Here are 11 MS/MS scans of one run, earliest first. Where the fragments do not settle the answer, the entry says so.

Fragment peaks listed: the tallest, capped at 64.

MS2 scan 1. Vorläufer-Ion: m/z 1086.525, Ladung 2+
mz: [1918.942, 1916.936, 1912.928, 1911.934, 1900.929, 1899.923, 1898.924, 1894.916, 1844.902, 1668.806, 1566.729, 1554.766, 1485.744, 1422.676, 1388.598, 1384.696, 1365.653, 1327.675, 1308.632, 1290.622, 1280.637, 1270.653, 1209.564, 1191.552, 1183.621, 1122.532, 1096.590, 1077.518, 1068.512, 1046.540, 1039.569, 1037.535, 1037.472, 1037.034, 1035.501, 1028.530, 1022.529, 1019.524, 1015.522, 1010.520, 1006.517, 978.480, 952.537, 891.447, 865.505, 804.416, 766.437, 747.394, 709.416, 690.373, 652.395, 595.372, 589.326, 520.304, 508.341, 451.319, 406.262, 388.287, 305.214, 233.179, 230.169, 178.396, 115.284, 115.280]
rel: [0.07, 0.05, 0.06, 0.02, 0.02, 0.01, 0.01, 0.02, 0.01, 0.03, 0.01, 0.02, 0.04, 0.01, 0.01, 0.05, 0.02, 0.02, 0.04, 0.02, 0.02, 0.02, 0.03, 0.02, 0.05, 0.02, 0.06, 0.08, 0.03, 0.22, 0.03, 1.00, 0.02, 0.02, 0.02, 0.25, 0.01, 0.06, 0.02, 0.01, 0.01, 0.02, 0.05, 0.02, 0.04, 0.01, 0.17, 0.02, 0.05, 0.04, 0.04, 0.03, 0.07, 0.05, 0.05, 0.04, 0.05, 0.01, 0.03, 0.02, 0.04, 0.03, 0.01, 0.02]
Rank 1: [+304.2071]-TNS[+79.9663]TGGSSGSSVGGGSGK[+304.2071]
Est. probability: 98%
Next best: -
PTMs: a TMTpro tag on the N-terminus, phosphorylation on S3 and a TMTpro tag on K18
Cleavages seen: 17 of 17
Protein: ELKS/Rab6-interacting/CAST family member 1 (ERC1, Q8IUD2)
Protein positions: 35-52
Order taken from the database: none
What each peak is:
  1037.54 p-H3PO4++
  766.44 y6
  1077.52 p-H2O++
  589.33 b3-H3PO4
  1096.59 y10
  952.54 y8
  520.30 b2
  709.42 y5
  508.34 y2
  1384.70 y14
  406.26 b1
  1183.62 y11
  865.51 y7
  1485.74 y15
  1308.63 b12-H3PO4
  451.32 y1
  652.40 y4
  690.37 b4-H3PO4
  305.21 intact tag
  595.37 y3
  1039.57 y9
  1209.56 b11-H3PO4
  1668.81 y17-H3PO4
  1270.65 y12
  1554.77 y16-H3PO4
  1327.68 y13
  1122.53 b10-H3PO4
  891.45 b7-H3PO4
  978.48 b8-H3PO4
  1365.65 b13-H3PO4
  747.39 b5-H3PO4
  1035.50 b9-H3PO4
  1566.73 b16-H3PO4
  1388.60 b12-H2O
  804.42 b6-H3PO4
  1422.68 b14-H3PO4

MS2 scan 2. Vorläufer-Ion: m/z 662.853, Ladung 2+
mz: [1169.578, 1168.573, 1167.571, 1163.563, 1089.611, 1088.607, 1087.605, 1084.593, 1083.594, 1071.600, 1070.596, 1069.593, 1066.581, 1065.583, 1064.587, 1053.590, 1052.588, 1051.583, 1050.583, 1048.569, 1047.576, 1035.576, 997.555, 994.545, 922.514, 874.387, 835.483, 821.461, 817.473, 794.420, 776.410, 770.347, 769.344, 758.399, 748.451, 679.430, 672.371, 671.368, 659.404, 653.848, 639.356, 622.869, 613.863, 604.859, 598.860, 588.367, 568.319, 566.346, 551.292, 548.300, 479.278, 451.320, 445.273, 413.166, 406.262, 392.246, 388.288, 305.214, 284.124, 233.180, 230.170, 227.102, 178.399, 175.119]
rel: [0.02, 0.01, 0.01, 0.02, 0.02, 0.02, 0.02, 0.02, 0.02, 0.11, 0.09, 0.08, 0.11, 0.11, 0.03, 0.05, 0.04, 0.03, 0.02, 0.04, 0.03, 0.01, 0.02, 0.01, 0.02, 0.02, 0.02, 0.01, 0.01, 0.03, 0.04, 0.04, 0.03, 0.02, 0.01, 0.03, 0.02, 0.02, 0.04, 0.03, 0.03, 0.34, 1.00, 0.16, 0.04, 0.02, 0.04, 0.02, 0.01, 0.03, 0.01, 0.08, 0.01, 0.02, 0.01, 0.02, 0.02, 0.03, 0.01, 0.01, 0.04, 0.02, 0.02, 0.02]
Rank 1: [+304.2071]-TLS[+79.9663]APPAQR
Est. probability: 95%
Next best: -
PTMs: a TMTpro tag on the N-terminus and phosphorylation on S3
Cleavages seen: 4 of 8
Protein: Prickle planar cell polarity protein 3 (PRICKLE3, O43900)
Protein positions: 489-497
Order taken from the database: L2-S3, P5-Q8
What each peak is:
  613.86 p-H3PO4++
  1053.59 b8-H3PO4 iso1
  1052.59 b8-H3PO4
  659.40 b4-H3PO4
  568.32 y5
  305.21 intact tag
  653.85 p-H2O++
  639.36 y6
  588.37 b3-H3PO4
  175.12 y1
  551.29 y5-NH3
  821.46 y8-H3PO4
  406.26 b1

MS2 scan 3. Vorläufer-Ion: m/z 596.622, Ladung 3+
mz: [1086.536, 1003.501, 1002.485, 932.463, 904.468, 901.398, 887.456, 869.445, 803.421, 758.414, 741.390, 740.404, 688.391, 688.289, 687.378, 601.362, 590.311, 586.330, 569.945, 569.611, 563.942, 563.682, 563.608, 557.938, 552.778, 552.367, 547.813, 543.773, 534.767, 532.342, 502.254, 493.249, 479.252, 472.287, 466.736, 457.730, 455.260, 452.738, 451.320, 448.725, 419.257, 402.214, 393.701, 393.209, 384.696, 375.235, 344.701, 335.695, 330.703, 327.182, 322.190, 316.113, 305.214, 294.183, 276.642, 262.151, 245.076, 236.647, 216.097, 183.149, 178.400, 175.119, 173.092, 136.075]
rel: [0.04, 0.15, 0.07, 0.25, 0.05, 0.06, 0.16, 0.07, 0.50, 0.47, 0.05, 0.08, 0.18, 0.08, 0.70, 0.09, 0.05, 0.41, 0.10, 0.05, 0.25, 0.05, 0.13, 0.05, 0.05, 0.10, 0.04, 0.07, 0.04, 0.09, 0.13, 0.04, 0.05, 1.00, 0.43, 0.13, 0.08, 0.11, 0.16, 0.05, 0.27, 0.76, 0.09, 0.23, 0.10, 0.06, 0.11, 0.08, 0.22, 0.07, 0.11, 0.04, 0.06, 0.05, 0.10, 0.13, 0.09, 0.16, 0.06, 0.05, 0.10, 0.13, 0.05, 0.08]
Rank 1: [+304.2071]-NLS[+79.9663]SDEATNPISR
Est. probability: 75%
Next best: [+304.2071]-NLSS[+79.9663]DEATNPISR (prob. 20%)
Protein: FMR1-interacting protein NUFIP2 (NUFIP2, Q7Z417)
Protein positions: 110-122
What each peak is, assuming the first:
  472.29 y4
  687.38 y6
  803.42 b5-H3PO4
  758.41 y7
  586.33 y5
  419.26 b1
  932.46 b6-H3PO4
  688.39 b4-H3PO4
  887.46 y8
  236.65 y4++
  1003.50 b7-H3PO4
  175.12 y1
  262.15 y2
  532.34 b2
  245.08 internal DE
  601.36 b3-H3PO4
  740.40 y7-H2O
  455.26 y4-NH3
  1002.49 y9
  869.45 y8-H2O
  216.10 internal TN
  375.24 y3
  305.21 intact tag
  901.40 b5
  173.09 internal AT
  741.39 y7-NH3
  316.11 internal DEA

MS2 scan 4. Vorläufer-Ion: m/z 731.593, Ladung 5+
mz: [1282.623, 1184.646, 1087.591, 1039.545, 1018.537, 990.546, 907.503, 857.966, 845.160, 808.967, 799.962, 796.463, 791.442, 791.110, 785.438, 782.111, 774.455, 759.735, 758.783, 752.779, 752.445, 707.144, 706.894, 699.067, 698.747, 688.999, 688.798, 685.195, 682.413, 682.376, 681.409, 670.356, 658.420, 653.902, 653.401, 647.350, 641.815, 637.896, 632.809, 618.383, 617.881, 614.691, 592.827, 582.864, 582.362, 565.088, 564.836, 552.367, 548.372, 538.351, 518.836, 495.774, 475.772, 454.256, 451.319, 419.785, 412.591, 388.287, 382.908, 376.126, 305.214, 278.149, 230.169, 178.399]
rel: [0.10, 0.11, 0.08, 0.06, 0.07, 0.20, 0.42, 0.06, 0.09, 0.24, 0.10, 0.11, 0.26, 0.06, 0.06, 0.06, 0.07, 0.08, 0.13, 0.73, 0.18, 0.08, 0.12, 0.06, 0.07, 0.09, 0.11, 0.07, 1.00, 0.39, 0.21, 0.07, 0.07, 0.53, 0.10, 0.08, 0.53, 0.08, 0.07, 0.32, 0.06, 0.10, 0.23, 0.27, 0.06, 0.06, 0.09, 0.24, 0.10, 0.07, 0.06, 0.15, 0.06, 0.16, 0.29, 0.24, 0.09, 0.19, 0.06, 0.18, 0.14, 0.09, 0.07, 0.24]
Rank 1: [+304.2071]-TK[+304.2071]PTQAAGPSS[+79.9663]PQK[+304.2071]PPT[+79.9663]PEETK[+304.2071]
Est. probability: 95%
Next best: [+304.2071]-TK[+304.2071]PTQAAGPS[+79.9663]SPQK[+304.2071]PPT[+79.9663]PEETK[+304.2071] (prob. 5%)
PTMs: a TMTpro tag on the N-terminus, a TMTpro tag on K2, phosphorylation on S11, a TMTpro tag on K14, phosphorylation on T17 and a TMTpro tag on K22
Cleavages seen: 13 of 21
Protein: DNA repair protein XRCC1 (XRCC1, P18887)
Protein positions: 437-458
Order taken from the database: T1-K2, P3-T4, P9-S10, P12-K14, P15-T17, P18-E19
What each peak is, assuming the first:
  682.41 b8++
  641.82 y8++
  653.90 b7++
  907.50 y5
  618.38 b6++
  451.32 y1
  582.86 b5++
  791.44 b14+++
  419.79 b2++
  808.97 b11-H3PO4++
  552.37 y2
  592.83 y8-H3PO4++
  681.41 y3
  990.55 y6-H3PO4
  376.13 internal PPT[+79.9663]
  454.26 y5++
  495.77 y6-H3PO4++
  305.21 intact tag
  1184.65 y8-H3PO4
  1282.62 y8
  647.35 y11+++
  1087.59 y7-H3PO4
  632.81 y8-H2O++
  658.42 internal PQK[+304.2071]
  774.46 b10++
  518.84 b4++

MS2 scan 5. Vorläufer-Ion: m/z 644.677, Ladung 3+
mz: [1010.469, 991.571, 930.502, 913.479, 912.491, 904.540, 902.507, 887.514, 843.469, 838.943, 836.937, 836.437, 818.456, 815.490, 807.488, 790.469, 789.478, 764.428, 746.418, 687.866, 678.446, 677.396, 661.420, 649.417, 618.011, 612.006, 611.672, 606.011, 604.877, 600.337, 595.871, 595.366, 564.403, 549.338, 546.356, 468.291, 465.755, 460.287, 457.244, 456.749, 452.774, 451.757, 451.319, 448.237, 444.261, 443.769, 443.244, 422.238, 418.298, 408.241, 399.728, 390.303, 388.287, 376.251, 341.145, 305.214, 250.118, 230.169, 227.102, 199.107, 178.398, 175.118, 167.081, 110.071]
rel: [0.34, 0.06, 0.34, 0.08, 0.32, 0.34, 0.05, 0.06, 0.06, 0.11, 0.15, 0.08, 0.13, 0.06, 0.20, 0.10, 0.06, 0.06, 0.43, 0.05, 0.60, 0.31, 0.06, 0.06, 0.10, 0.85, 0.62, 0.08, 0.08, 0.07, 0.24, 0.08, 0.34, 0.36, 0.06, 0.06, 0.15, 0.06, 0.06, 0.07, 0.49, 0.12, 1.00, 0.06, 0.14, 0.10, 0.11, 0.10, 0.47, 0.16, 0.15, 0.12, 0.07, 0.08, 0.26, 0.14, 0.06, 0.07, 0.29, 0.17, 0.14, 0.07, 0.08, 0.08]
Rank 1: [+304.2071]-IMQS[+79.9663]PSPENLK[+304.2071]
Est. probability: 98%
Next best: -
PTMs: a TMTpro tag on the N-terminus, phosphorylation on S4 and a TMTpro tag on K11
Cleavages seen: 9 of 10
Protein: Midasin (MDN1, Q9NU22)
Protein positions: 2489-2499
Order taken from the database: S4-P5
What each peak is:
  451.32 y1
  678.45 y3
  452.77 y5++
  418.30 b1
  746.42 b4-H3PO4
  549.34 b2
  1010.47 b6-H2O
  930.50 b6-H3PO4
  904.54 y5
  564.40 y2
  677.40 b3
  227.10 internal PE
  341.15 internal PEN
  807.49 y4
  199.11 internal PE-CO
  444.26 y5-NH3++
  305.21 intact tag
  390.30 a1
  790.47 y4-NH3
  443.77 y5-H2O++
  843.47 b5-H3PO4
  661.42 y3-NH3
  789.48 y4-H2O
  991.57 y6
  887.51 y5-NH3

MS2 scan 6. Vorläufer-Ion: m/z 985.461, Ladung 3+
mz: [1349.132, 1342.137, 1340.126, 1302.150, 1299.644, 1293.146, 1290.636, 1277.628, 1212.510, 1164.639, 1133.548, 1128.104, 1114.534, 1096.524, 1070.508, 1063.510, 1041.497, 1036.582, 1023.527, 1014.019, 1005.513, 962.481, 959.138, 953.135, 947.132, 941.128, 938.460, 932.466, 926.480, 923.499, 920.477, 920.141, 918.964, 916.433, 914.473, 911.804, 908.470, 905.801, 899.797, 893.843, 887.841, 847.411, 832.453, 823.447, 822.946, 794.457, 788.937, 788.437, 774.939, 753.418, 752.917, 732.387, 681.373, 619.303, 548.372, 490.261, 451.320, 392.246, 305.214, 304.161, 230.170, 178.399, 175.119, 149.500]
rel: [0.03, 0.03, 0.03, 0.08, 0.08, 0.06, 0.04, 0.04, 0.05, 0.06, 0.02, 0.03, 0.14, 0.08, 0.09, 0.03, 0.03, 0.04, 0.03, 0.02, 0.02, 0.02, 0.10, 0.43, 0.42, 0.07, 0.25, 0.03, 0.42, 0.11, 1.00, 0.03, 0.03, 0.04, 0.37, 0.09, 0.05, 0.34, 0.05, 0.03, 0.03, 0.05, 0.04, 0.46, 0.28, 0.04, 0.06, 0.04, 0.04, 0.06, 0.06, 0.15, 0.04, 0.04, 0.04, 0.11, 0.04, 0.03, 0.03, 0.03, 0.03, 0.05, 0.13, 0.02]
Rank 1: [+304.2071]-STSTLEIQPSRAS[+79.9663]PTS[+79.9663]DIESVER
Est. probability: 90%
Next best: [+304.2071]-STSTLEIQPSRAS[+79.9663]PT[+79.9663]SDIESVER (prob. 10%)
PTMs: a TMTpro tag on the N-terminus, phosphorylation on S13 and phosphorylation on S16
Cleavages seen: 15 of 22
Protein: DDB1- and CUL4-associated factor 5 (DCAF5, Q96JK2)
Protein positions: 636-658
Order taken from the database: T2-T4, P9-R11, P14-S16, S20-V21
What each peak is, assuming the first:
  823.45 b13-H3PO4++ iso1
  822.95 b13-H3PO4++
  732.39 y6
  1114.53 y10-H3PO4
  175.12 y1
  490.26 y4
  923.50 b6
  753.42 b11++ iso1
  752.92 b11++
  1164.64 b8
  788.94 b12++ iso1
  1212.51 y10
  847.41 y7
  1036.58 b7
  794.46 b5
  681.37 b4
  619.30 y5
  788.44 b12++
  916.43 y8-H3PO4
  304.16 y2
  392.25 b1
  305.21 intact tag

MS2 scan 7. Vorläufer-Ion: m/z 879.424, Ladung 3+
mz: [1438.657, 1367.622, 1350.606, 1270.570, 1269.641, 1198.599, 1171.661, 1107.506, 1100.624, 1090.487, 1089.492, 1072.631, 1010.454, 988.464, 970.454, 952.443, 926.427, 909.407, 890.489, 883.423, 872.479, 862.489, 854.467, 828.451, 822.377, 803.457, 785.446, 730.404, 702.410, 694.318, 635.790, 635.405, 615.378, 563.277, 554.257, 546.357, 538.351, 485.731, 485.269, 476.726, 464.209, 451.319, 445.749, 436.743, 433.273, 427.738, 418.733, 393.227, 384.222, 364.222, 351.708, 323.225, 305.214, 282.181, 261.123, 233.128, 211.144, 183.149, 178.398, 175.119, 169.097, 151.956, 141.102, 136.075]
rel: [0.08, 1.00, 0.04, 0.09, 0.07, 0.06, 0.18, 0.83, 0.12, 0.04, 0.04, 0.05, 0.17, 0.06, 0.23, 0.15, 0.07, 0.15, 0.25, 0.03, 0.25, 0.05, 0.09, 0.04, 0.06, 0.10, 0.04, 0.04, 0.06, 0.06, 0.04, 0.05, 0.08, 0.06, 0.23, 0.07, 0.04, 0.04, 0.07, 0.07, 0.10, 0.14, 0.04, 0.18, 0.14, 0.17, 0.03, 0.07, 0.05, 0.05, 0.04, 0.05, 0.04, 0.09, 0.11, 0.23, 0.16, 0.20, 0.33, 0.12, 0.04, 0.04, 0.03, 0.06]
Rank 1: [+304.2071]-QLS[+79.9663]STSPLAPYPTSQMVSSDR
Est. probability: 80%
Next best: [+304.2071]-QLSS[+79.9663]TSPLAPYPTSQMVSSDR (prob. 15%)
Protein: CREB-regulated transcription coactivator 3 (CRTC3, Q6UUV7)
Protein positions: 408-428
What each peak is, assuming the first:
  1367.62 y12
  1107.51 y10
  890.49 b6-H3PO4
  233.13 internal PY-CO
  554.26 y10++
  970.45 b6-H2O
  183.15 internal PL-CO
  1171.66 b9-H3PO4
  1010.45 y9
  211.14 internal PL
  909.41 y8
  433.27 b1
  1100.62 b8-H3PO4
  175.12 y1
  261.12 internal PY
  464.21 y4
  803.46 b5-H3PO4
  282.18 internal PLA
  1270.57 y11
  615.38 b3-H3PO4
  1438.66 y13
  546.36 b2
  1269.64 b9
  136.08 immonium Y
  694.32 y6
  563.28 y5
  702.41 b4-H3PO4
  822.38 y7
  1198.60 b8
  988.46 b6
  169.10 internal AP
  1090.49 y10-NH3
  635.79 y11++
  305.21 intact tag
  1089.49 y10-H2O
  1350.61 y12-NH3
  883.42 b5-H2O
  141.10 internal AP-CO

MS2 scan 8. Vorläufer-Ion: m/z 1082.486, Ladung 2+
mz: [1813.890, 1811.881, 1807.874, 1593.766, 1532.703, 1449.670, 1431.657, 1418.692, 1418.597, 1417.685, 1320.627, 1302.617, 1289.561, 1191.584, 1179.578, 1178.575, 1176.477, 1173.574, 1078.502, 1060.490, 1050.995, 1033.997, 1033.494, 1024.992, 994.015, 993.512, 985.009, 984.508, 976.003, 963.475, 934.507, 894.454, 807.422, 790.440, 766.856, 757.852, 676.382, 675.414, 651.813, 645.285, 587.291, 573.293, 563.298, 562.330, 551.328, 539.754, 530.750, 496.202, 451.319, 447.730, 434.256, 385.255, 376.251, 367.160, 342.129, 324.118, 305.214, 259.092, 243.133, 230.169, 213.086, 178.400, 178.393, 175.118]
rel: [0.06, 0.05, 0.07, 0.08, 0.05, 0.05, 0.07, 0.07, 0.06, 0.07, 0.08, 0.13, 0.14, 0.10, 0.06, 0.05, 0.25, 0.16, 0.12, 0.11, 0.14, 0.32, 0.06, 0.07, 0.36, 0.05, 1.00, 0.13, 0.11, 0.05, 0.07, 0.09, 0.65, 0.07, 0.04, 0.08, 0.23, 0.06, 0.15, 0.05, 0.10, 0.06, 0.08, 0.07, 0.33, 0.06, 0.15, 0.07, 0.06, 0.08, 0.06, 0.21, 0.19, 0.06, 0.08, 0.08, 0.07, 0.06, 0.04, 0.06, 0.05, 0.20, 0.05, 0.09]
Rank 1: [+304.2071]-AWLDEDSNLS[+79.9663]PS[+79.9663]PLR
Est. probability: 55%
Next best: [+304.2071]-AWLDEDS[+79.9663]NLSPS[+79.9663]PLR (prob. 35%)
Protein: INO80 complex subunit B (INO80B, Q9C086)
Protein positions: 121-135
What each peak is, assuming the first:
  551.33 y5-H3PO4
  385.26 y3
  376.25 b1
  175.12 y1
  1418.69 b10-H3PO4 iso1
  790.44 b4
  562.33 b2
  305.21 intact tag
  1417.69 b10-H3PO4
  1033.49 p-H3PO4++
  675.41 b3

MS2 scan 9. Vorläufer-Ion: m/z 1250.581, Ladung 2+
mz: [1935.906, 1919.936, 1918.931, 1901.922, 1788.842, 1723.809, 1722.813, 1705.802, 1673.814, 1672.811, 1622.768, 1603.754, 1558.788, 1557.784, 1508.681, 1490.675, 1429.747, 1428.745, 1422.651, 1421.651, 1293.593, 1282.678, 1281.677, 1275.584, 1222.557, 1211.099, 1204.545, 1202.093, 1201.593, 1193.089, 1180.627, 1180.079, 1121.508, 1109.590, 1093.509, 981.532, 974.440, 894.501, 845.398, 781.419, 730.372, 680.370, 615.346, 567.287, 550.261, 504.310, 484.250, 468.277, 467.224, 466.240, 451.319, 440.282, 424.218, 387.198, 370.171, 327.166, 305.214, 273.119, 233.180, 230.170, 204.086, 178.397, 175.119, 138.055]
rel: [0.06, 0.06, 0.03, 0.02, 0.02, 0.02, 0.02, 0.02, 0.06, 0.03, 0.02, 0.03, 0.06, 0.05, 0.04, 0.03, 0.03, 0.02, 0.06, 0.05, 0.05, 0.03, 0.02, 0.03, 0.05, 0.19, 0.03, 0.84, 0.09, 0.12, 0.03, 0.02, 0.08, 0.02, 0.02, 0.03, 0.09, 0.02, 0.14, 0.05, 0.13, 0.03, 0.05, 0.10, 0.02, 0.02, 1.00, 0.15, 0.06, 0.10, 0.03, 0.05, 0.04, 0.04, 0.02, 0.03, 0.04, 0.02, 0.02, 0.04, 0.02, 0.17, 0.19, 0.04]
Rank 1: [+304.2071]-YFDDEFTAQSITIT[+79.9663]PPDR
Est. probability: 99%
Next best: -
PTMs: a TMTpro tag on the N-terminus and phosphorylation on T14
Cleavages seen: 14 of 17
Protein: RAC-beta serine/threonine-protein kinase (AKT2, P31751)
Protein positions: 438-455
Order taken from the database: I11-T12, I13-T14, P16-D17
What each peak is:
  484.25 y4
  175.12 y1
  468.28 b1
  845.40 b4
  730.37 b3
  466.24 y4-H2O
  567.29 y5-H3PO4
  1201.59 p-H3PO4++
  974.44 b5
  1121.51 b6
  1919.94 b14-H3PO4 iso1
  1558.79 y14-H3PO4 iso1
  1422.65 b9 iso1
  467.22 y4-NH3
  440.28 a1
  1421.65 b9
  1557.78 y14-H3PO4
  781.42 y7-H3PO4
  1222.56 b7
  1293.59 b8
  615.35 b2
  305.21 intact tag
  1508.68 b10
  387.20 y3
  1603.75 b11-H2O
  680.37 y6-H3PO4
  1429.75 y13-H3PO4 iso1
  1490.68 b10-H2O
  1672.81 y15-H3PO4
  1275.58 b8-H2O
  1918.93 b14-H3PO4
  1282.68 y12-H3PO4 iso1
  981.53 y9-H3PO4
  1180.63 y11-H3PO4
  1204.55 b7-H2O
  370.17 y3-NH3
  1723.81 b12 iso1
  1281.68 y12-H3PO4
  894.50 y8-H3PO4
  1109.59 y10-H3PO4
  1428.75 y13-H3PO4
  1093.51 a6
  1705.80 b12-NH3
  1722.81 b12
  273.12 y2-NH3

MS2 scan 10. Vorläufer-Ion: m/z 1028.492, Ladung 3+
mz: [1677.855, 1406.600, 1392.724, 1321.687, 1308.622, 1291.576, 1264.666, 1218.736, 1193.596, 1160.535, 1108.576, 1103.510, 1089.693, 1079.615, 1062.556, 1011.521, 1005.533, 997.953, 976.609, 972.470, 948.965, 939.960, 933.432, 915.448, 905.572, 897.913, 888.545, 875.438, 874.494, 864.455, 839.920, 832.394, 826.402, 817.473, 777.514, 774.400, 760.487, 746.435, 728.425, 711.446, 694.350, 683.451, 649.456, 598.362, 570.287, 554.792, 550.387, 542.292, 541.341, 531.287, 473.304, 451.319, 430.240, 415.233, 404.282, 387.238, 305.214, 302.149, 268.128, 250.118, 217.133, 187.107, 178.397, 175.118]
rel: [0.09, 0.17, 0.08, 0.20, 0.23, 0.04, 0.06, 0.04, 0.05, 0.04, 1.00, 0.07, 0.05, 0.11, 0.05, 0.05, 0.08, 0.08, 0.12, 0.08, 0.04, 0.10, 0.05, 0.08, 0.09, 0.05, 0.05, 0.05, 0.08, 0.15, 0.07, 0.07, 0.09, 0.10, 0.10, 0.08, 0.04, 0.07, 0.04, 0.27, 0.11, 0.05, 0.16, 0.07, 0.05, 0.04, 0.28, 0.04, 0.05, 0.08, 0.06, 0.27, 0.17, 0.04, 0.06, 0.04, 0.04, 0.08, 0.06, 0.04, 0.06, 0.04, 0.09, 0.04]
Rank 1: [+304.2071]-S[+79.9663]VSSVAGMGMDPSTAGGVPFGLYTPASR
Est. probability: 70%
Next best: [+304.2071]-SVS[+79.9663]SVAGMGMDPSTAGGVPFGLYTPASR (prob. 20%); [+304.2071]-SVSS[+79.9663]VAGMGMDPSTAGGVPFGLYTPASR (prob. 5%)
Protein: E3 ubiquitin-protein ligase ZNRF1 (ZNRF1, Q8ND25)
Protein positions: 50-77
What each peak is, assuming the first:
  1108.58 y10
  1308.62 b11-H3PO4
  1321.69 y13
  430.24 y4
  1406.60 b11
  864.46 y8
  694.35 y6
  817.47 b6-H3PO4
  826.40 b5-H2O
  1677.86 y17
  972.47 b7
  531.29 y5
  915.45 b6
  1005.53 b8-H3PO4
  874.49 b7-H3PO4
  1392.72 y14
  302.15 internal PFG
  1103.51 b8
  746.44 b5-H3PO4
  473.30 b2-H3PO4
  1264.67 y12
  1062.56 b9-H3PO4
  1011.52 y9
  1193.60 b10-H3PO4
  1291.58 b10
  554.79 y10++
  415.23 internal PFGL
  1160.54 b9
  305.21 intact tag
  187.11 internal VS
  175.12 y1

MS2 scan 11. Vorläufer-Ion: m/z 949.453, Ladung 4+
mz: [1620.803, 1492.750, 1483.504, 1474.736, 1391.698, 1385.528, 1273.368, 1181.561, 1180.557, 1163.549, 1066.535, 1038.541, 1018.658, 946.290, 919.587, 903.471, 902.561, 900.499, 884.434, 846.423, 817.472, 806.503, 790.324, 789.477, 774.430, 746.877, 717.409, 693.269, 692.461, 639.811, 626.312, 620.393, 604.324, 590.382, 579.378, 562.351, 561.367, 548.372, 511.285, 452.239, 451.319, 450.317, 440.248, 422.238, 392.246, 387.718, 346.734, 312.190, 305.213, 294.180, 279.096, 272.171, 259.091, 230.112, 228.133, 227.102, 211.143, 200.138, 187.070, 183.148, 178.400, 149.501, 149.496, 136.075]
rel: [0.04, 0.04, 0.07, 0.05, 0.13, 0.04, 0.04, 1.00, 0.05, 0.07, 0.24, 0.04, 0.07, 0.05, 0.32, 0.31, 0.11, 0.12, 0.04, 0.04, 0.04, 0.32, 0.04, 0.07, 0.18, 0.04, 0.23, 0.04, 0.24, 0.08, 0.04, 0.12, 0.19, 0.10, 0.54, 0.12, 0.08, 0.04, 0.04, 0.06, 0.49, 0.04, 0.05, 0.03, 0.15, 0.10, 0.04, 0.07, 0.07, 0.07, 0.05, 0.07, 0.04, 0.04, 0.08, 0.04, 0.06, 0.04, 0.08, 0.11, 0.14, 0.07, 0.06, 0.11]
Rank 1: [+304.2071]-SPDLGEYDPLTQADSDES[+79.9663]EDDLVLNLQK[+304.2071]
Est. probability: 50%
Next best: [+304.2071]-SPDLGEYDPLTQADS[+79.9663]DESEDDLVLNLQK[+304.2071] (prob. 45%)
Protein: Protein FAM234B (FAM234B, A2RU67)
Protein positions: 16-43
What each peak is, assuming the first:
  1181.56 b8
  579.38 y2
  451.32 y1
  919.59 y5
  806.50 y4
  903.47 b6
  1066.54 b7
  692.46 y3
  717.41 b4
  604.32 b3
  774.43 b5
  392.25 b1
  1391.70 b10
  562.35 y2-NH3
  136.08 immonium Y
  183.15 internal PL-CO
  902.56 y5-NH3
  228.13 internal LN
  187.07 internal GE
  561.37 y2-H2O
  294.18 internal PLT-H2O
  789.48 y4-NH3
  305.21 intact tag
  1163.55 b8-H2O
  1018.66 y6
  312.19 internal PLT
  211.14 internal PL
  440.25 internal PLTQ
  279.10 internal YD
  1474.74 b11-H2O
  346.73 y3++
  1620.80 b12
  1492.75 b11
  626.31 internal PLTQAD
  1038.54 a7
  511.29 internal PLTQA
  200.14 internal LN-CO
  230.11 internal TQ

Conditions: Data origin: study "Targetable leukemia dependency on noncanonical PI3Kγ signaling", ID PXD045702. The sample derives from Homo sapiens. Sample conditions: extract: phosphopeptide enrichment (Fe-NTA). The digesting enzyme was trypsin. The mass spectrometer used was Orbitrap Fusion Lumos, with HCD as the fragmentation method.